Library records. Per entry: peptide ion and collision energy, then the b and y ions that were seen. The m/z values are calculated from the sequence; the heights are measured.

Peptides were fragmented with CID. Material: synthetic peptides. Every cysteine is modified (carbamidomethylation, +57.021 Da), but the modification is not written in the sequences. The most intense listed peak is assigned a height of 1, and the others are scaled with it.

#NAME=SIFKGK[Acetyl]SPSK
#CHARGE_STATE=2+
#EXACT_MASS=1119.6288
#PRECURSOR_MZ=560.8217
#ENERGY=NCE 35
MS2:
#1 201.123;0.08 <b2>
#2 234.145;0.02 <y2>
#3 331.198;0.11 <y3>
#4 348.192;0.06 <b3>
#5 387.229;0.10 <y7^2>
#6 418.230;0.20 <y4>
#7 444.253;0.02 <b8^2>
#8 460.764;0.75 <y8^2>
#9 476.287;0.05 <b4>
#10 487.769;0.02 <b9^2>
#11 517.306;0.10 <y9^2>
#12 533.308;0.15 <b5>
#13 588.335;0.05 <y5>
#14 645.357;1.00 <y6>
#15 703.414;0.10 <b6>
#16 773.452;0.31 <y7>
#17 790.446;0.12 <b7>
#18 920.520;0.28 <y8>
#19 974.531;0.10 <b9>
//

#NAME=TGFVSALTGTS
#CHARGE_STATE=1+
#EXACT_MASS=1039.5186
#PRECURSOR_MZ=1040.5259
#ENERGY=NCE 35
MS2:
#1 405.213;0.04 <b4>
#2 478.251;0.05 <y5>
#3 492.245;0.01 <b5>
#4 549.288;0.07 <y6>
#5 563.282;0.12 <b6>
#6 636.320;0.10 <y7>
#7 676.366;0.40 <b7>
#8 735.388;0.05 <y8>
#9 777.414;0.36 <b8>
#10 834.436;0.34 <b9>
#11 882.457;0.05 <y9>
#12 935.483;1.00 <b10>
//

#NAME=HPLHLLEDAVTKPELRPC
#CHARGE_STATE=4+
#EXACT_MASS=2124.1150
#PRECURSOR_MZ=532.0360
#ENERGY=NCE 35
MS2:
#1 200.120;0.01 <b5^3>
#2 235.119;0.07 <b2>
#3 243.135;0.08 <b4^2>
#4 276.101;0.04 <y2>
#5 299.677;0.17 <b5^2>
#6 300.497;0.08 <y7^3>
#7 334.180;0.01 <y8^3>
#8 342.850;0.16 <b9^3>
#9 348.203;0.04 <b3>
#10 356.219;0.21 <b6^2>
#11 367.202;0.02 <y9^3>
#12 375.873;0.01 <b10^3>
#13 386.195;0.34 <y6^2>
#14 390.882;0.06 <y10^3>
#15 409.556;0.16 <b11^3>
#16 420.740;0.23 <b7^2>
#17 429.224;0.04 <y11^3>
#18 432.202;0.05 <y3>
#19 450.242;0.13 <y7^2>
#20 452.254;0.04 <b12^3>
#21 472.238;0.03 <y12^3>
#22 478.253;0.21 <b8^2>
#23 484.605;0.02 <b13^3>
#24 485.262;0.32 <b4>
#25 500.766;0.17 <y8^2>
#26 509.933;0.13 <y13^3>
#27 513.772;0.49 <b9^2>
#28 545.286;0.09 <y4>
#29 547.627;0.03 <y14^3>
#30 550.300;0.18 <y9^2>
#31 563.306;0.10 <b10^2>
#32 565.314;0.02 <b15^3>
#33 585.819;0.28 <y10^2>
#34 593.314;0.14 <y15^3>
#35 598.346;0.19 <b5>
#36 613.830;0.08 <b11^2>
#37 617.348;0.03 <b16^3>
#38 631.008;0.05 <y16^3>
#39 643.332;0.37 <y11^2>
#40 649.699;0.01 <b17^3>
#41 663.359;0.38 <y17^3>
#42 674.329;0.06 <y5>
#43 677.878;0.02 <b12^2>
#44 707.853;1.00 <y12^2>
#45 711.430;0.05 <b6>
#46 726.404;0.01 <b13^2>
#47 764.395;0.50 <y13^2>
#48 771.382;0.37 <y6>
#49 820.937;0.06 <y14^2>
#50 840.473;0.01 <b7>
#51 889.467;0.03 <y15^2>
#52 899.477;0.02 <y7>
#53 974.044;0.02 <b17^2>
#54 1000.524;0.02 <y8>
#55 1026.537;0.02 <b9>
#56 1125.605;0.03 <b10>
//

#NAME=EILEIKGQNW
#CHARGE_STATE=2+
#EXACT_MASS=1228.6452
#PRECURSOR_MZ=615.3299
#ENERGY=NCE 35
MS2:
#1 205.097;0.14 <y1>
#2 243.134;0.37 <b2>
#3 319.140;0.25 <y2>
#4 356.218;0.16 <b3>
#5 437.725;0.03 <y7^2>
#6 447.199;0.01 <y3>
#7 456.263;0.01 <b8^2>
#8 485.261;0.24 <b4>
#9 494.267;0.38 <y8^2>
#10 504.220;0.25 <y4>
#11 513.285;0.12 <b9^2>
#12 550.809;0.04 <y9^2>
#13 598.345;1.00 <b5>
#14 632.315;0.93 <y5>
#15 726.440;0.09 <b6>
#16 745.399;0.78 <y6>
#17 783.461;0.03 <b7>
#18 874.442;0.46 <y7>
#19 911.520;0.19 <b8>
#20 987.526;0.49 <y8>
#21 1025.563;0.29 <b9>
//

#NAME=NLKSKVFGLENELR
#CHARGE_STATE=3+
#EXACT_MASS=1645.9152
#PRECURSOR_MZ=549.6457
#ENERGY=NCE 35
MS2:
#1 175.119;0.05 <y1>
#2 228.134;0.02 <b2>
#3 286.182;0.01 <b5^2>
#4 288.203;0.23 <y2>
#5 330.669;0.04 <y5^2>
#6 335.716;0.06 <b6^2>
#7 356.229;0.06 <b3>
#8 387.211;0.15 <y6^2>
#9 409.250;0.26 <b7^2>
#10 415.722;0.10 <y7^2>
#11 417.246;0.13 <y3>
#12 437.761;0.11 <b8^2>
#13 443.261;0.14 <b4>
#14 489.256;0.61 <y8^2>
#15 494.303;0.56 <b9^2>
#16 531.289;1.00 <y4>
#17 538.790;0.19 <y9^2>
#18 558.824;0.12 <b10^2>
#19 571.356;0.09 <b5>
#20 602.838;0.03 <y10^2>
#21 615.846;0.10 <b11^2>
#22 646.354;0.05 <y11^2>
#23 660.331;0.86 <y5>
#24 670.425;0.41 <b6>
#25 680.367;0.15 <b12^2>
#26 710.401;0.08 <y12^2>
#27 736.909;0.09 <b13^2>
#28 766.943;0.09 <y13^2>
#29 773.415;0.17 <y6>
#30 817.493;0.19 <b7>
#31 830.437;0.39 <y7>
#32 874.515;0.10 <b8>
#33 977.505;0.10 <y8>
#34 987.599;0.05 <b9>
#35 1076.573;0.02 <y9>
//

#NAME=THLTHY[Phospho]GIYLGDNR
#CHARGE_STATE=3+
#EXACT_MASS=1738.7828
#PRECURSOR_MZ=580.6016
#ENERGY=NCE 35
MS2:
#1 175.119;0.08 <y1>
#2 202.598;0.02 <y3^2>
#3 227.126;0.05 <b4^2>
#4 231.109;0.01 <y4^2>
#5 239.114;0.12 <b2>
#6 287.651;0.09 <y5^2>
#7 289.162;0.43 <y2>
#8 295.656;0.03 <b5^2>
#9 352.198;0.10 <b3>
#10 369.182;0.16 <y6^2>
#11 404.189;0.10 <y3>
#12 417.171;0.13 <b6^2>
#13 425.725;0.06 <y7^2>
#14 445.681;0.30 <b7^2>
#15 453.246;0.08 <b4>
#16 454.235;0.05 <y8^2>
#17 461.210;0.99 <y4>
#18 502.223;0.67 <b8^2>
#19 574.294;0.93 <y5>
#20 583.755;0.07 <b9^2>
#21 590.305;0.04 <b5>
#22 640.297;1.00 <b10^2>
#23 644.280;0.08 <y10^2>
#24 668.808;0.24 <b11^2>
#25 694.803;0.18 <y11^2>
#26 726.321;0.51 <b12^2>
#27 737.358;0.50 <y6>
#28 751.345;0.64 <y12^2>
#29 783.343;0.16 <b13^2>
#30 833.334;0.06 <b6>
#31 850.442;0.04 <y7>
#32 890.356;0.11 <b7>
#33 907.463;0.04 <y8>
#34 1003.440;0.24 <b8>
#35 1150.493;0.02 <y9>
#36 1166.503;0.09 <b9>
//

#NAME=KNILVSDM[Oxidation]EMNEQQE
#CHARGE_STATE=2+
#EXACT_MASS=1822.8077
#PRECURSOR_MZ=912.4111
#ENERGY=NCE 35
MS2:
#1 276.119;0.04 <y2>
#2 356.229;0.10 <b3>
#3 385.724;0.06 <b7^2>
#4 404.178;0.08 <y3>
#5 469.313;0.17 <b4>
#6 523.763;0.04 <b9^2>
#7 533.220;0.04 <y4>
#8 568.382;0.96 <b5>
#9 647.263;0.15 <y5>
#10 655.414;0.17 <b6>
#11 710.826;0.05 <b12^2>
#12 770.441;0.16 <b7>
#13 774.855;0.11 <b13^2>
#14 778.304;0.11 <y6>
#15 838.885;1.00 <b14^2>
#16 917.476;0.02 <b8>
#17 1046.519;0.15 <b9>
#18 1054.382;0.12 <y8>
#19 1169.409;0.10 <y9>
#20 1177.559;0.31 <b10>
#21 1256.441;0.89 <y10>
#22 1291.602;0.17 <b11>
#23 1355.509;0.20 <y11>
#24 1420.645;0.23 <b12>
#25 1468.593;0.10 <y12>
#26 1548.703;0.27 <b13>
#27 1581.677;0.03 <y13>
//

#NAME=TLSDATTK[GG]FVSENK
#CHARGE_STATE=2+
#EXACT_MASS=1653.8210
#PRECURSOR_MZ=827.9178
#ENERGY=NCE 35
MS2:
#1 261.156;0.13 <y2>
#2 302.171;0.02 <b3>
#3 390.198;0.08 <y3>
#4 417.198;0.05 <b4>
#5 477.230;0.90 <y4>
#6 483.256;0.01 <y7^2>
#7 488.235;0.06 <b5>
#8 533.780;0.01 <y8^2>
#9 576.299;0.33 <y5>
#10 584.304;0.05 <y9^2>
#11 589.283;0.04 <b6>
#12 619.822;0.11 <y10^2>
#13 677.336;0.15 <y11^2>
#14 690.330;0.05 <b7>
#15 697.844;0.02 <b12^2>
#16 720.852;1.00 <y12^2>
#17 723.367;0.71 <y6>
#18 754.865;0.03 <b13^2>
#19 777.394;0.06 <y13^2>
#20 932.468;0.25 <b8>
#21 965.505;0.37 <y7>
#22 1066.553;0.43 <y8>
#23 1079.537;0.15 <b9>
#24 1167.600;0.45 <y9>
#25 1178.605;0.61 <b10>
#26 1238.638;0.22 <y10>
#27 1265.637;0.10 <b11>
#28 1353.664;0.09 <y11>
#29 1394.680;0.11 <b12>
#30 1440.697;0.21 <y12>
#31 1508.723;0.05 <b13>
//

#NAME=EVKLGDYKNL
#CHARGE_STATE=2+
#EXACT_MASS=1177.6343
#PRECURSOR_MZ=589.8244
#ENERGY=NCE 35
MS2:
#1 229.118;0.10 <b2>
#2 246.145;0.30 <y2>
#3 357.213;0.10 <b3>
#4 467.256;0.20 <b8^2>
#5 470.297;0.20 <b4>
#6 475.769;0.70 <y8^2>
#7 524.277;0.50 <b9^2>
#8 525.303;0.90 <y9^2>
#9 537.303;1.00 <y4>
#10 642.346;0.60 <b6>
#11 709.352;0.50 <y6>
#12 805.409;0.10 <b7>
#13 822.436;0.40 <y7>
#14 933.504;0.50 <b8>
#15 950.531;0.20 <y8>
//

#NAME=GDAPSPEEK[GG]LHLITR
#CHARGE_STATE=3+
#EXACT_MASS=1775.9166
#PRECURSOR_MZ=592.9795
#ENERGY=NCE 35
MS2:
#1 244.093;0.06 <b3>
#2 389.251;0.03 <y3>
#3 428.178;0.03 <b5>
#4 497.811;0.06 <y7^2>
#5 502.335;0.06 <y4>
#6 513.230;0.03 <b9^2>
#7 562.333;0.06 <y8^2>
#8 639.394;0.03 <y5>
#9 675.380;0.58 <y10^2>
#10 694.844;0.03 <b12^2>
#11 718.896;0.35 <y11^2>
#12 751.386;0.13 <b13^2>
#13 767.423;1.00 <y12^2>
#14 802.941;0.10 <y13^2>
//

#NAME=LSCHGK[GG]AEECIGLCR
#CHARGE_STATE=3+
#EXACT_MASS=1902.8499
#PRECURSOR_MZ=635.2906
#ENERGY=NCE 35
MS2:
#1 201.123;0.03 <b2>
#2 224.620;0.01 <y3^2>
#3 309.673;0.02 <y5^2>
#4 335.150;0.09 <y2>
#5 361.154;0.02 <b3>
#6 389.689;0.05 <y6^2>
#7 399.190;0.06 <b6^2>
#8 434.708;0.08 <b7^2>
#9 448.234;0.13 <y3>
#10 454.210;0.05 <y7^2>
#11 498.213;0.10 <b4>
#12 499.230;0.17 <b8^2>
#13 505.255;1.00 <y4>
#14 518.731;0.04 <y8^2>
#15 554.250;0.12 <y9^2>
#16 555.234;0.09 <b5>
#17 563.751;0.20 <b9^2>
#18 618.339;0.67 <y5>
#19 643.766;0.08 <b10^2>
#20 675.319;0.05 <y10^2>
#21 700.308;0.50 <b11^2>
#22 703.829;0.07 <y11^2>
#23 728.819;0.13 <b12^2>
#24 772.359;0.10 <y12^2>
#25 778.370;0.31 <y6>
#26 785.361;0.13 <b13^2>
#27 797.372;0.13 <b6>
#28 852.374;0.20 <y13^2>
#29 865.376;0.06 <b14^2>
#30 868.409;0.09 <b7>
#31 895.890;0.13 <y14^2>
#32 907.412;0.14 <y7>
#33 997.452;0.07 <b8>
#34 1036.455;0.05 <y8>
#35 1107.492;0.04 <y9>
#36 1126.495;0.03 <b9>
//

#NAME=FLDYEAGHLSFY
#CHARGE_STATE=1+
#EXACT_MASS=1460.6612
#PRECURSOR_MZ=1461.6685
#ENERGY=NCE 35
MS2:
#1 666.325;0.07 <y5>
#2 723.346;0.10 <y6>
#3 739.330;0.02 <b6>
#4 794.383;0.11 <y7>
#5 796.351;0.03 <b7>
#6 923.426;0.04 <y8>
#7 933.410;0.59 <b8>
#8 1046.494;1.00 <b9>
#9 1086.489;0.21 <y9>
#10 1133.526;0.48 <b10>
#11 1201.516;0.08 <y10>
#12 1280.595;0.64 <b11>
//